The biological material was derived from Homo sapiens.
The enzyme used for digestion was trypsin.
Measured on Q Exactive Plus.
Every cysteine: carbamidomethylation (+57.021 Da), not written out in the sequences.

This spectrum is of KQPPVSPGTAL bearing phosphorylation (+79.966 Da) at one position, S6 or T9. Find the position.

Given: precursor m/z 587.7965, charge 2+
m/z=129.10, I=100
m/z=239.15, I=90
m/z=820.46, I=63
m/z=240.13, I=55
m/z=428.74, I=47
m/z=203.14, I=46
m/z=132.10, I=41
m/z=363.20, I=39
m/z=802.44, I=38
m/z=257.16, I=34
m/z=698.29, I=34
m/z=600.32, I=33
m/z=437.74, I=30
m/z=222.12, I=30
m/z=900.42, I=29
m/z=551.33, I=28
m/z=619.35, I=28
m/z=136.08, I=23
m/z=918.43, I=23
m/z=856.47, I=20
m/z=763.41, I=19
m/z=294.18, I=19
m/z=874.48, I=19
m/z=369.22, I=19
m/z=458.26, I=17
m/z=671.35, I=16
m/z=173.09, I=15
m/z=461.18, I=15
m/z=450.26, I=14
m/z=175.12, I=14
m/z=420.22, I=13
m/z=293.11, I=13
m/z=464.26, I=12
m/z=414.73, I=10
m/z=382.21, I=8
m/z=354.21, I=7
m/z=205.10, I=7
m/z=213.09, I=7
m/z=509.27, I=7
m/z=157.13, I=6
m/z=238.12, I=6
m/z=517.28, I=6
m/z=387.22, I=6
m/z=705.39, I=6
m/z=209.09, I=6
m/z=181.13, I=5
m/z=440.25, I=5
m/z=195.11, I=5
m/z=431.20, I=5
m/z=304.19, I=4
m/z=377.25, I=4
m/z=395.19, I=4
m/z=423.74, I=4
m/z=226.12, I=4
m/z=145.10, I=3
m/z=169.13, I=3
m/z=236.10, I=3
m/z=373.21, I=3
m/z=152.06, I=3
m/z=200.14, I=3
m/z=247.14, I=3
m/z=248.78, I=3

Assigned site S6: KQPPVS(+79.97)PGTAL. It is S6, and not T9, that fits y3 at 304.19 and y5 at 458.26.

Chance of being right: 0.99
Peak annotations: 132.10 -> y1; 203.14 -> y2; 304.19 -> y3; 458.26 -> y5; 918.43 -> y9; 257.16 -> b2; 354.21 -> b3; 440.25 -> y5-H2O; 820.46 -> y9-H3PO4; 900.42 -> y9-H2O; 239.15 -> b2-H2O; 240.13 -> b2-NH3; 619.35 -> b6-H3PO4; 387.22 -> b8-H3PO4^2+; 874.48 -> b9-H3PO4; 437.74 -> b9-H3PO4^2+; 145.10 -> internal-TA-CO; 173.09 -> internal-TA; 195.11 -> internal-PP; 226.12 -> internal-QP; 294.18 -> internal-PPV; 461.18 -> internal-PPVS(+79.97)